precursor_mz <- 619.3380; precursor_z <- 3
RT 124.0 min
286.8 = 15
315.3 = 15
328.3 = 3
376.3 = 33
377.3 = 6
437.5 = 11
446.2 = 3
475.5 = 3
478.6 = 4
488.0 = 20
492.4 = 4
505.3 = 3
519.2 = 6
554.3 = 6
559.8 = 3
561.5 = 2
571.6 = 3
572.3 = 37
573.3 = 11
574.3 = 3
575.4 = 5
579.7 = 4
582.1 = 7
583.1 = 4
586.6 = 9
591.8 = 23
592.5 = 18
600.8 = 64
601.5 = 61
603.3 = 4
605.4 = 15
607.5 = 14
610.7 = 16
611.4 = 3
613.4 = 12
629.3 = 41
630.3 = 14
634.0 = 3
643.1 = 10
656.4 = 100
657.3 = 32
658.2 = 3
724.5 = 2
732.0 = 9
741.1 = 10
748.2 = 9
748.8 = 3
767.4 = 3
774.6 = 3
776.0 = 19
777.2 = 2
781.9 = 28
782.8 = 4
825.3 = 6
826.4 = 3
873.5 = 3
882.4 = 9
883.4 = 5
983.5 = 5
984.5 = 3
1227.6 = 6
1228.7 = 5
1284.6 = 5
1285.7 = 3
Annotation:
ion	m/z
y1 +K(tmt)	376.3
y3 +PV	572.3
y3++	286.8
y4 +G	629.3
y4++	315.3
y6 +N(deam)E	873.5
y6++	437.5
y7++ +T	488.0
y9++ +PE	600.8
b2 +(tmt)-SE	446.2
b4 +PI	656.4
b6 +PE	882.4
b7 +T	983.5
b7++	492.4
b9 +N(deam)E	1227.6
b10 +G	1284.6
b10++	643.1
b12++ +PV	741.1
y9-H2O++	591.8
b9-H2O++	605.4
b12-H2O++	732.0
prec-H2O+++	613.4
y1 isotope	377.3
y3 isotope	573.3
y4 isotope	630.3
b6 isotope	883.4
b7 isotope	984.5
b9 isotope	1228.7
b10 isotope	1285.7
Putative peptide: (tmt)-SEPIPETN(deam)EGPVK(tmt), probability 0.98
Modifications: a TMT 6/10/11-plex tag on the N-terminus, deamidation on N8 and a TMT 6/10/11-plex tag on K13 | Elemental formula: C76[13C]8H136N16[15N]2O28 | Monoisotopic mass: 1854.9981 Da | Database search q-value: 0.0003 | Species: Rattus norvegicus

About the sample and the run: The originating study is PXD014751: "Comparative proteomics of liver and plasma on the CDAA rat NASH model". Organism: Rattus norvegicus. Experimental condition: strain: Han Wistar (RjHan:WI); time: 12 weeks on diet; diet: CDAA and CSAA animals mixed in one TMT plex. The proteins had been digested by trypsin. Note that the data were acquired on Orbitrap Fusion Lumos with CID fragmentation. Expect fragment mass errors of up to 0.5 m/z.